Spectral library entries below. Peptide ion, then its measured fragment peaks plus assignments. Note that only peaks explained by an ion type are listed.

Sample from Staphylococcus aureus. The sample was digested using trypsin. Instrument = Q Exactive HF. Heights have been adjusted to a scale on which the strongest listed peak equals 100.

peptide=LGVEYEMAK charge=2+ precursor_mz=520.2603
#1 (72.081 60) "V immonium"
#2 (84.045 4) "E-H2O immonium"
#3 (84.081 13) "K-NH3 immonium"
#4 (86.097 100) "L/I immonium"
#5 (102.055 9) "E immonium"
#6 (104.053 3) "M immonium"
#7 (129.103 32) "y1-H2O"
#8 (130.087 10) "y1-NH3"
#9 (136.076 17) "Y immonium"
#10 (143.118 9) "a2"
#11 (147.113 19) "y1"
#12 (157.097 10) "int GV"
#13 (171.113 19) "b2"
#14 (200.140 5) "y2-H2O"
#15 (201.124 9) "y2-NH3"
#16 (203.085 2) "int MA"
#17 (218.150 19) "y2"
#18 (229.119 8) "int VE"
#19 (261.091 3) "int EM"
#20 (265.119 10) "int EY-CO"
#21 (270.181 3) "b3"
#22 (275.103 7) "int EY-H2O"
#23 (286.140 7) "int GVE"
#24 (293.113 20) "int EY"
#25 (332.128 2) "int EMA"
#26 (349.191 21) "y3"
#27 (392.181 2) "int VEY"
#28 (404.145 10) "int EYE-H2O"
#29 (422.156 12) "int EYE"
#30 (424.154 6) "int YEM"
#31 (449.206 1) "int GVEY"
#32 (460.223 5) "y4-H2O"
#33 (478.233 9) "y4"
#34 (495.192 2) "int YEMA"
#35 (641.297 14) "y5"
#36 (752.330 3) "y6-H2O"
#37 (770.340 11) "y6"
#38 (869.408 3) "y7"
#39 (926.429 7) "y8"
Posterior probability: 0.99